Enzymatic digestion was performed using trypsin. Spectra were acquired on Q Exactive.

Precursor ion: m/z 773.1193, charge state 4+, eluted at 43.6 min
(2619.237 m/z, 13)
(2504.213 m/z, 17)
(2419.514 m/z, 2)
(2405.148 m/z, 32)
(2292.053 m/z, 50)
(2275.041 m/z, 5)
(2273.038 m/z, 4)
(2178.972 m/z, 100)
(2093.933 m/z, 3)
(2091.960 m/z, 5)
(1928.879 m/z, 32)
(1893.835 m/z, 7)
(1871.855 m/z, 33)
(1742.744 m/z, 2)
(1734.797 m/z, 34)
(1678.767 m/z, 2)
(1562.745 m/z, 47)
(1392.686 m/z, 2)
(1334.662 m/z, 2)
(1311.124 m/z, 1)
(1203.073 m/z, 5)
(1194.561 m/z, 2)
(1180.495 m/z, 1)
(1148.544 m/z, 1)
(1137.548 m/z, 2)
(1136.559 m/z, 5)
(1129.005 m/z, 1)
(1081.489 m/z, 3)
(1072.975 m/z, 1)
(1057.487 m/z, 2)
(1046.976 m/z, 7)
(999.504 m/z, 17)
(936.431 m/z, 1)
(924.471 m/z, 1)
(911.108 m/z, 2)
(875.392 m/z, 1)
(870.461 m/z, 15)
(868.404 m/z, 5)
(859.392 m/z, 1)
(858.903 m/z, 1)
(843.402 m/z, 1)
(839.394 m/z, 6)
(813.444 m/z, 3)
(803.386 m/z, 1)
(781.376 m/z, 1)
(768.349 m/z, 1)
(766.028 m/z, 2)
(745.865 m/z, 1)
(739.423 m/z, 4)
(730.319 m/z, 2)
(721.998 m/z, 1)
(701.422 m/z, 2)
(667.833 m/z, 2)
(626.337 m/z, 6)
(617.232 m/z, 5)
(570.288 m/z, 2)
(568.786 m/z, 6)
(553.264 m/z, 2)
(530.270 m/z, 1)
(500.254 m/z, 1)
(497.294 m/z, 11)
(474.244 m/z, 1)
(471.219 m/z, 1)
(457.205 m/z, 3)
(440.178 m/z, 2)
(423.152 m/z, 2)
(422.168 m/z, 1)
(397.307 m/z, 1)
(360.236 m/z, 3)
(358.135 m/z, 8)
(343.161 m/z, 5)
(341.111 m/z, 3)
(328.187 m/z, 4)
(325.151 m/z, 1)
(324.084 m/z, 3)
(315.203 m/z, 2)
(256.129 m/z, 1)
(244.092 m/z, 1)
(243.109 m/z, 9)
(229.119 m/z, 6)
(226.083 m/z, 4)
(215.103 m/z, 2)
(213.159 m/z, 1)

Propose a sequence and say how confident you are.
DINQDVLISYGHGDGGGGPTHEMLEHGKR
Confidence: almost certain

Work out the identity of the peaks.
ion	m/z
y3	360.236
y4	497.294
y5	626.337
y6	739.423
y7	870.461
y8	999.504
y8++	500.254
y9	1136.559
y9++	568.786
y11	1334.662
y11++	667.833
y15	1562.745
y16++	839.394
y17	1734.797
y18	1871.855
y18++	936.431
y19	1928.879
y21	2178.972
y22	2292.053
y23	2405.148
y23++	1203.073
y24	2504.213
y25	2619.237
b2	229.119
b3	343.161
b4	471.219
y17-H2O++	858.903
y17-NH3++	859.392
y22-NH3	2275.041
y23-NH3++	1194.561
b3-H2O	325.151
b7-NH3	781.376
VL internal	213.159
DV internal	215.103
NQ internal	243.109
QD internal	244.092
GPT internal	256.129
DVL internal	328.187
NQD internal	358.135
NQDV internal	457.205

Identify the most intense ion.
m/z 2178.972: y21, the last 21 residues (SYGHGDGGGGPTHEMLEHGKR), charge 1+.

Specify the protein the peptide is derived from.
Alpha-mannosidase (FUT82_03790, A0AAE6ISU0, Treponema phagedenis), residues 444 to 472 (other genes whose proteins hold it: 1).

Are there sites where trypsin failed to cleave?
n = 1; after K28.